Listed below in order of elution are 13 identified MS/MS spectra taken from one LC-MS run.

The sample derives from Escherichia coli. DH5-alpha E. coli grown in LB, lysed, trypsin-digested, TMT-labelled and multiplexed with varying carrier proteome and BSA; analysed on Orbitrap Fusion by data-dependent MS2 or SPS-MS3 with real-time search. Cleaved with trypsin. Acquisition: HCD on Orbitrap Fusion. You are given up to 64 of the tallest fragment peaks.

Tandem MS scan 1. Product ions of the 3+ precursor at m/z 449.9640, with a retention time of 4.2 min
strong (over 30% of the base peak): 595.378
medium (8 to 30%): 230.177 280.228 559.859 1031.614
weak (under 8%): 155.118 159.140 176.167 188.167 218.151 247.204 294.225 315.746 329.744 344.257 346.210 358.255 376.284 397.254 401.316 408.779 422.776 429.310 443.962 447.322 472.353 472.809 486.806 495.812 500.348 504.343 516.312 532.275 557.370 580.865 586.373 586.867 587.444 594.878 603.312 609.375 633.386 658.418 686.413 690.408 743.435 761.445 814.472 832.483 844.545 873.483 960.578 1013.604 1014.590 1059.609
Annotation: 504.343 -> y3, 429.310 -> y2-H2O, 761.445 -> y6, 422.776 -> b4^2+, 376.284 -> y1, 294.225 -> b1^2+, 690.408 -> y5, 358.255 -> b3^2+, 486.806 -> b6^2+, 329.744 -> b2^2+, 447.322 -> y2, 633.386 -> y4, 443.962 -> p-H2O^3+, 743.435 -> y6-H2O, 587.444 -> b1, 844.545 -> b4
Match: (tmt)-K(tmt)AGEGAK(tmt) (good)
Backbone bonds with an ion: 6 of 6
Species: Escherichia coli

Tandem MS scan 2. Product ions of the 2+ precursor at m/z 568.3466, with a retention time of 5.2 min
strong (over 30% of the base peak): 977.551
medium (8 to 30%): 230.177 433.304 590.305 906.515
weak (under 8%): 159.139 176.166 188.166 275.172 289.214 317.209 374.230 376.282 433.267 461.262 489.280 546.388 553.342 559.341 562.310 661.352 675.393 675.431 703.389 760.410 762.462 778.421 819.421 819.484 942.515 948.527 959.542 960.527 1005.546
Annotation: 590.305 -> b4, 433.304 -> y2, 546.388 -> y3, 559.341 -> p-H2O^2+, 819.484 -> y6, 703.389 -> b5, 376.282 -> y1, 317.209 -> b1, 562.310 -> a4, 760.410 -> b6, 461.262 -> b3, 762.462 -> y5, 289.214 -> a1, 675.431 -> y4, 374.230 -> b2, 675.393 -> a5, 433.267 -> a3
Match: (tmt)-SGSELGK(tmt) (firm)
Backbone bonds with an ion: 6 of 6
Species: Escherichia coli

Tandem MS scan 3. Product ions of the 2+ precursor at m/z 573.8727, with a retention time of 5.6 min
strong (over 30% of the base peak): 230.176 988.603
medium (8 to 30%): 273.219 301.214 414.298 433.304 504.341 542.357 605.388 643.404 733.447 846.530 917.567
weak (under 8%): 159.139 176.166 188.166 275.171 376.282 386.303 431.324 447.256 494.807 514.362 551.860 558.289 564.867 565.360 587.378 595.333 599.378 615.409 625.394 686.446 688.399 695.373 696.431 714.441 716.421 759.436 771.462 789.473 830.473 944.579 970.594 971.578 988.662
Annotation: 301.214 -> b1, 605.388 -> y4, 414.298 -> b2, 542.357 -> b3, 846.530 -> y6, 504.341 -> y3, 733.447 -> y5, 433.304 -> y2, 273.219 -> a1, 643.404 -> b4, 714.441 -> b5, 565.360 -> p-NH3^2+, 386.303 -> a2, 376.282 -> y1, 564.867 -> p-H2O^2+, 716.421 -> y5-NH3, 514.362 -> a3, 771.462 -> b6, 615.409 -> a4, 696.431 -> b5-H2O, 686.446 -> a5, 625.394 -> b4-H2O, 587.378 -> y4-H2O
Match: (tmt)-ALQTAGK(tmt) (firm)
Backbone bonds with an ion: 6 of 6
Species: Escherichia coli

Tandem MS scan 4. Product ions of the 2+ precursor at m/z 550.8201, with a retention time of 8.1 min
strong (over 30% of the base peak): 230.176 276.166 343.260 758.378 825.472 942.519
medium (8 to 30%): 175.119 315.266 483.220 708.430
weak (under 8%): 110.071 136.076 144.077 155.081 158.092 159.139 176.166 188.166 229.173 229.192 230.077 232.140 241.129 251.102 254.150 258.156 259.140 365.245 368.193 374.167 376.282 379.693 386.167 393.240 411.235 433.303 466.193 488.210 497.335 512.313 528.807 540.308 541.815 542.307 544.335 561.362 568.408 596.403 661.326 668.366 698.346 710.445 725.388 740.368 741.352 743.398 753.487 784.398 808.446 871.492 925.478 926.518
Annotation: 276.166 -> y2, 758.378 -> y7, 343.260 -> b1, 825.472 -> b6, 315.266 -> a1, 483.220 -> internal-PGVND, 175.119 -> y1, 497.335 -> b3, 596.403 -> b4, 259.140 -> y2-NH3, 741.352 -> y7-NH3, 158.092 -> y1-NH3, 710.445 -> b5, 368.193 -> internal-PGVN, 568.408 -> a4, 661.326 -> y6, 541.815 -> p-H2O^2+, 254.150 -> internal-PGV, 155.081 -> internal-PG, 542.307 -> p-NH3^2+, 379.693 -> y7^2+, 258.156 -> y2-H2O, 926.518 -> b7, 740.368 -> y7-H2O, 230.077 -> internal-ND, 488.210 -> y4-NH3, 374.167 -> y3-NH3, 808.446 -> b6-NH3, 386.167 -> internal-GVND
Match: (tmt)-LPGVNDTR (firm)
Backbone bonds with an ion: 7 of 7
Species: Escherichia coli

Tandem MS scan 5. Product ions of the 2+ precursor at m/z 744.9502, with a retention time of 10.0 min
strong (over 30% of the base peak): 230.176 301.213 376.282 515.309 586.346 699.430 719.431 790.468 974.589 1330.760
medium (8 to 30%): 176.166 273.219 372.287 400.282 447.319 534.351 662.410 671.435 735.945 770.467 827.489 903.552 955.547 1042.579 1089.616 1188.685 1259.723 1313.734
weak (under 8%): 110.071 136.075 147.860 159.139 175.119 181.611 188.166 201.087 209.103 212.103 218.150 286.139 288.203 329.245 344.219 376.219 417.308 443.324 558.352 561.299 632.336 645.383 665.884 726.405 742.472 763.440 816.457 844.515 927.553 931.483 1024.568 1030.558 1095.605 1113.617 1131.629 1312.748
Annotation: 515.309 -> b3, 586.346 -> b4, 790.468 -> y6, 699.430 -> b5, 974.589 -> y8, 301.213 -> b1, 719.431 -> y5, 376.282 -> y1, 770.467 -> b6, 534.351 -> y3, 1089.616 -> y9, 400.282 -> b2, 273.219 -> a1, 903.552 -> y7, 447.319 -> y2, 1188.685 -> y10, 955.547 -> b8, 735.945 -> p-H2O^2+, 827.489 -> b7, 372.287 -> a2, 671.435 -> a5, 1042.579 -> b9, 662.410 -> y4, 1113.617 -> b10, 927.553 -> a8, 558.352 -> a4, 1095.605 -> b10-H2O, 1024.568 -> b9-H2O, 286.139 -> internal-VDA, 645.383 -> y4-NH3, 742.472 -> a6
Match: (tmt)-AVDALAGQSAK(tmt) (firm)
Backbone bonds with an ion: 10 of 10
Species: Escherichia coli

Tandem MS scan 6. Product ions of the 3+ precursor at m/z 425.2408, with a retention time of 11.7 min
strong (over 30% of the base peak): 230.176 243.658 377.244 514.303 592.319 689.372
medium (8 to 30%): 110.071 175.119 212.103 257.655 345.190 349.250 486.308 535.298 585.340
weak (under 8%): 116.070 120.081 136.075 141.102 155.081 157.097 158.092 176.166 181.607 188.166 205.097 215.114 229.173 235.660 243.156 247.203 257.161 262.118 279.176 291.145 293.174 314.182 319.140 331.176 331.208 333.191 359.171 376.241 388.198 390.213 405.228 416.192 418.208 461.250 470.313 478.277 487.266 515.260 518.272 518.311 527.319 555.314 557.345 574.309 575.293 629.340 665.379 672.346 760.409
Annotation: 592.319 -> y6, 689.372 -> y7, 257.655 -> b2^2+, 110.071 -> immonium H, 175.119 -> y1, 535.298 -> y5, 345.190 -> y7^2+, 585.340 -> b3, 212.103 -> internal-PGG, 120.081 -> immonium F, 314.182 -> y3-NH3, 155.081 -> internal-PG, 158.092 -> y1-NH3, 319.140 -> internal-GGFG, 331.208 -> y3, 416.192 -> internal-PGGFG, 478.277 -> y4, 262.118 -> internal-GGF, 575.293 -> y6-NH3, 672.346 -> y7-NH3, 461.250 -> y4-NH3, 157.097 -> internal-GV, 257.161 -> y2-NH3, 515.260 -> internal-PGGFGV, 359.171 -> internal-PGGF, 293.174 -> b3^2+, 518.272 -> y5-NH3, 760.409 -> y8, 205.097 -> internal-GF
Match: (tmt)-FHAPGGFGVR (firm)
Backbone bonds with an ion: 7 of 9
Species: Escherichia coli

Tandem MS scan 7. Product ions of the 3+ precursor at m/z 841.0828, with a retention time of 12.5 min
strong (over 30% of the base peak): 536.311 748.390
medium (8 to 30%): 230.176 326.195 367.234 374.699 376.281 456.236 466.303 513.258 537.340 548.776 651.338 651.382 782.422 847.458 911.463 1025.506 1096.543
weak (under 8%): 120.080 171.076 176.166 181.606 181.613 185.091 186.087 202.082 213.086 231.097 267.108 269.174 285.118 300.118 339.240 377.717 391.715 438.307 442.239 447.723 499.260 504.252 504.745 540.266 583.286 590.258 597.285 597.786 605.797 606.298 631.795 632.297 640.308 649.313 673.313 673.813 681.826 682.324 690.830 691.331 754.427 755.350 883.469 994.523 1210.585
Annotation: 748.390 -> y4, 536.311 -> y2, 548.776 -> b8^2+, 651.382 -> b4, 513.258 -> b7^2+, 326.195 -> b4^2+, 367.234 -> b1, 466.303 -> b2, 911.463 -> b6, 456.236 -> b6^2+, 1025.506 -> b7, 374.699 -> y4^2+, 782.422 -> b5, 651.338 -> y3, 537.340 -> b3, 1096.543 -> b8, 376.281 -> y1, 847.458 -> y5, 606.298 -> b9^2+ 13C, 605.797 -> b9^2+, 504.745 -> b7-NH3^2+, 391.715 -> b5^2+, 649.313 -> b10^2+, 1210.585 -> b9, 640.308 -> b10-H2O^2+, 120.080 -> immonium F, 186.087 -> internal-AN, 231.097 -> internal-TE, 213.086 -> internal-PD, 754.427 -> a5, 597.786 -> b9-NH3^2+ 13C, 597.285 -> b9-NH3^2+, 994.523 -> y6, 883.469 -> a6, 540.266 -> b8-NH3^2+, 691.331 -> b11-NH3^2+, 185.091 -> internal-PD-CO, 447.723 -> b6-NH3^2+, 504.252 -> b7-H2O^2+, 690.830 -> b11-H2O^2+, 339.240 -> a1, 755.350 -> b12-H2O^2+, 202.082 -> internal-NS, 438.307 -> a2, 269.174 -> b3^2+
Match: (tmt)-HVANMENANSTEFVPDC(cam)K(tmt) (firm)
Backbone bonds with an ion: 16 of 17
Species: Escherichia coli

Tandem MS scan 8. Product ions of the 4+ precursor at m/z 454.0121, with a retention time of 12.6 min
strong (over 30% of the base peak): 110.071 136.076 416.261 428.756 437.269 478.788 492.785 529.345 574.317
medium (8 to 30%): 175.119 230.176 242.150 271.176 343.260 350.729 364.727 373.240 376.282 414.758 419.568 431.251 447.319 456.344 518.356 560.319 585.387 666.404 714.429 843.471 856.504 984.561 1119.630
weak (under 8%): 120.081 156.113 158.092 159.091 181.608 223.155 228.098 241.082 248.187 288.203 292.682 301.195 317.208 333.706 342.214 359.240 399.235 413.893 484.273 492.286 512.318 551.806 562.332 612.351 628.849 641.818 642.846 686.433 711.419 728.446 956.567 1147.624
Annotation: 492.785 -> b6^2+, 416.261 -> y4, 428.756 -> b5^2+, 110.071 -> immonium H, 529.345 -> y5, 136.076 -> immonium Y, 574.317 -> b7^2+, 175.119 -> y1, 984.561 -> b6, 856.504 -> b5, 364.727 -> b4^2+, 271.176 -> y2-NH3, 666.404 -> y6, 242.150 -> internal-IGA, 1119.630 -> a7, 612.351 -> b3-NH3, 399.235 -> y4-NH3, 158.092 -> y1-NH3, 956.567 -> a6, 642.846 -> b8^2+, 1147.624 -> b7, 728.446 -> b4, 359.240 -> y3, 159.091 -> immonium W, 711.419 -> b4-NH3, 342.214 -> y3-NH3, 333.706 -> y6^2+, 512.318 -> y5-NH3, 484.273 -> b6-NH3^2+, 288.203 -> y2
Match: (tmt)-RGWVQQYHIGALR (firm)
Backbone bonds with an ion: 9 of 12
Species: Escherichia coli

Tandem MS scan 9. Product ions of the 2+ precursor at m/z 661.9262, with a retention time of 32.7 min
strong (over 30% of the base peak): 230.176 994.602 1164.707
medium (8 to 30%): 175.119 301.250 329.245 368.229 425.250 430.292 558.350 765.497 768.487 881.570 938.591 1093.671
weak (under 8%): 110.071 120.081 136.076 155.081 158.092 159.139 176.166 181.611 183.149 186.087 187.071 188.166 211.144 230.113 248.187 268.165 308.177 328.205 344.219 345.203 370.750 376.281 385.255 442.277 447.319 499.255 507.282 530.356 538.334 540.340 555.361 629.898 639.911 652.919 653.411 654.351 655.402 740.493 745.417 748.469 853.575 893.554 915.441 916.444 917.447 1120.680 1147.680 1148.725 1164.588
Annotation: 994.602 -> y9, 558.350 -> b3, 765.497 -> y7, 329.245 -> b1, 768.487 -> b5, 175.119 -> y1, 301.250 -> a1, 425.250 -> y4-NH3, 881.570 -> b6, 430.292 -> b2, 938.591 -> b7, 368.229 -> y3-NH3, 442.277 -> y4, 530.356 -> a3, 893.554 -> y8, 652.919 -> p-H2O^2+, 740.493 -> a5, 183.149 -> internal-PI-CO, 211.144 -> internal-PI, 653.411 -> p-NH3^2+, 538.334 -> y5-NH3, 555.361 -> y5, 230.113 -> internal-TQ, 748.469 -> y7-NH3, 655.402 -> b4, 268.165 -> internal-IGP, 540.340 -> b3-H2O, 158.092 -> y1-NH3, 853.575 -> a6, 155.081 -> internal-GP, 385.255 -> y3, 1148.725 -> b9
Match: (tmt)-VTQPIIGPLR (firm)
Backbone bonds with an ion: 8 of 9
Species: Escherichia coli

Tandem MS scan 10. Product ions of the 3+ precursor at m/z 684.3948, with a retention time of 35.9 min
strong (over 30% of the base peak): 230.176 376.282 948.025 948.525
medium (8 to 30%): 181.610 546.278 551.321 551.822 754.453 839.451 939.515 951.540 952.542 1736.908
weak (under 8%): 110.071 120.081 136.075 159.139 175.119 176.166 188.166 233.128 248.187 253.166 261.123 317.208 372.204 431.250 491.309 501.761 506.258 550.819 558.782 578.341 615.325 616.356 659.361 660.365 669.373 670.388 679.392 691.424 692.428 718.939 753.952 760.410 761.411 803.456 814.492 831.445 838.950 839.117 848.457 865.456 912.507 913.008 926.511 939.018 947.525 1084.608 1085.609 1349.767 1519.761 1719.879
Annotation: 376.282 -> y1, 546.278 -> b3, 951.540 -> y6, 578.341 -> y3, 831.445 -> b6, 760.410 -> b5, 491.309 -> y2, 659.361 -> b4, 136.075 -> immonium Y, 550.819 -> b8^2+, 926.511 -> b7-H2O, 803.456 -> a6, 431.250 -> b2, 317.208 -> b1, 691.424 -> y4
Match: (tmt)-SNDITALRPYLSDK(tmt) (firm)
Backbone bonds with an ion: 11 of 13
Species: Escherichia coli

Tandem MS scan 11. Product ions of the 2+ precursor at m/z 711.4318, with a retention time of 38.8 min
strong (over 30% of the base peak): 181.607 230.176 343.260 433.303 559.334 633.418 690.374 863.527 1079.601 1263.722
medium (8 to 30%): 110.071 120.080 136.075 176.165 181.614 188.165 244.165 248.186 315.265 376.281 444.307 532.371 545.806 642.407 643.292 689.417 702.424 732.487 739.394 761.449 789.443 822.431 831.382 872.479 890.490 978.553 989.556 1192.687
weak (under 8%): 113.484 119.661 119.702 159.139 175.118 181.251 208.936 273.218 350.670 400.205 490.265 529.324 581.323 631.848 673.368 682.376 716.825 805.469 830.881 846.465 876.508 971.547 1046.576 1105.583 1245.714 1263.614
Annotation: 559.334 -> b3, 433.303 -> y2, 633.418 -> y4, 690.374 -> b4, 863.527 -> y6, 1079.601 -> y8, 343.260 -> b1, 789.443 -> b5, 890.490 -> b6, 376.281 -> y1, 315.265 -> a1, 732.487 -> y5, 532.371 -> y3, 872.479 -> b6-H2O, 702.424 -> p-H2O^2+, 444.307 -> b2, 989.556 -> b7, 978.553 -> y7, 761.449 -> a5, 971.547 -> b7-H2O, 1046.576 -> b8
Match: (tmt)-LTDMVTVGK(tmt) (firm)
Backbone bonds with an ion: 8 of 8
Species: Escherichia coli

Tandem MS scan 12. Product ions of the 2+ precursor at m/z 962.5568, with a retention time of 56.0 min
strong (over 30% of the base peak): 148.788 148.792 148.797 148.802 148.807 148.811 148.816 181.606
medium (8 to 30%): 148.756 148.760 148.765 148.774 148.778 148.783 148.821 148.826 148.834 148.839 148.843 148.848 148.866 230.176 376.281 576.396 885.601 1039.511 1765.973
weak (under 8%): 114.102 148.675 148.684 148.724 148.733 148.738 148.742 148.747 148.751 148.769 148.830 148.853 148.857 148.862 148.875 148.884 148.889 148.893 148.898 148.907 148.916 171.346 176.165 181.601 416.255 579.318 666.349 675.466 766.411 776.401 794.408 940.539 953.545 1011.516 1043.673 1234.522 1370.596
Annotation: 376.281 -> y1, 576.396 -> y3, 885.601 -> y6, 1039.511 -> b7, 416.255 -> b1, 666.349 -> b3, 1011.516 -> a7, 579.318 -> b2, 1043.673 -> y8, 675.466 -> y4, 794.408 -> b4, 953.545 -> p-H2O^2+, 776.401 -> b4-H2O, 766.411 -> a4
Match: (tmt)-WYSQSGTPIVTVK(tmt) (good)
Backbone bonds with an ion: 9 of 12
Species: Escherichia coli

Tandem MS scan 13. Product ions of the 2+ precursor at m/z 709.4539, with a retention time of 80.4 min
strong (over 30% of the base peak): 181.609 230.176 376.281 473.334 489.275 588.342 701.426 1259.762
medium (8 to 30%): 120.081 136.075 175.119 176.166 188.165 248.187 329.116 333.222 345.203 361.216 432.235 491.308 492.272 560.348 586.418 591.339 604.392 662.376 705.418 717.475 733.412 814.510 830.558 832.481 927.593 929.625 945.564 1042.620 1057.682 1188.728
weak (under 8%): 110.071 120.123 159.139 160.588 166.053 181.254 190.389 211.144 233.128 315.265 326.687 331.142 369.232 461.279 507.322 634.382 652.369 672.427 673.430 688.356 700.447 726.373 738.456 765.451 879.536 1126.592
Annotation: 376.281 -> y1, 489.275 -> b2, 701.426 -> b4, 588.342 -> b3, 717.475 -> y4, 814.510 -> b5, 604.392 -> y3, 1042.620 -> b7, 361.216 -> b1, 830.558 -> y5, 491.308 -> y2, 560.348 -> a3, 333.222 -> a1, 1057.682 -> y7, 927.593 -> b6, 929.625 -> y6, 700.447 -> p-H2O^2+, 461.279 -> a2, 673.430 -> a4
Match: (tmt)-MQVILLDK(tmt) (firm)
Backbone bonds with an ion: 7 of 7
Species: Escherichia coli